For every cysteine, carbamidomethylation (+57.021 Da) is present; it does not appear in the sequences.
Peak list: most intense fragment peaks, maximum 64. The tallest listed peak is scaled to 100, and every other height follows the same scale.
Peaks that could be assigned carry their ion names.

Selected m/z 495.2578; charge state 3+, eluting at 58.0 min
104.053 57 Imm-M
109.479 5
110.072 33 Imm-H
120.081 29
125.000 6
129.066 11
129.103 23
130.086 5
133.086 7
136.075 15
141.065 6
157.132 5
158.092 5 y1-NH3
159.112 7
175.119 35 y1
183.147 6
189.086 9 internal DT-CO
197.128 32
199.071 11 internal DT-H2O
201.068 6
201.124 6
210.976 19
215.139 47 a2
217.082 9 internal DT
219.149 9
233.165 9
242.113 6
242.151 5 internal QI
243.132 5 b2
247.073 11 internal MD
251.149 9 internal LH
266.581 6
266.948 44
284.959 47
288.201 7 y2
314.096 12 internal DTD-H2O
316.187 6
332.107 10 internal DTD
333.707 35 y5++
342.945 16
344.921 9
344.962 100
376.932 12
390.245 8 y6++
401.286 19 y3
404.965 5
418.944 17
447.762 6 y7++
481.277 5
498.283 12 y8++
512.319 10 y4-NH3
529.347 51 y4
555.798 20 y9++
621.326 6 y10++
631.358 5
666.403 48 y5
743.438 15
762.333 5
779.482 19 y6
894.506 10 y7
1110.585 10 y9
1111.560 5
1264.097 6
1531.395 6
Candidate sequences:
1. ELMDTDLHQIIR [very strong]
Mods: none
Formula: C63H106N18O21S
Theoretical neutral mass: 1482.7501 Da
Precursor mass error: +1.0 ppm
Share of listed intensity explained: 50%
Measured neutral mass: 1482.752 Da

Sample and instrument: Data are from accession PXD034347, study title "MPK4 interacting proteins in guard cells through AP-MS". The sample was obtained from Arabidopsis thaliana. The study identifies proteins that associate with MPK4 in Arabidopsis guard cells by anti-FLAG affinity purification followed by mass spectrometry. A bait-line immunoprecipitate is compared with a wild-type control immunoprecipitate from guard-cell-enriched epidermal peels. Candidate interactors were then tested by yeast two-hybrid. Sample conditions: treatment: bait: anti-FLAG immunoprecipitation; extract: anti-FLAG immunoprecipitate. Proteins were subjected to digestion with trypsin. Peptides were fragmented with HCD and the spectra were recorded on Q Exactive.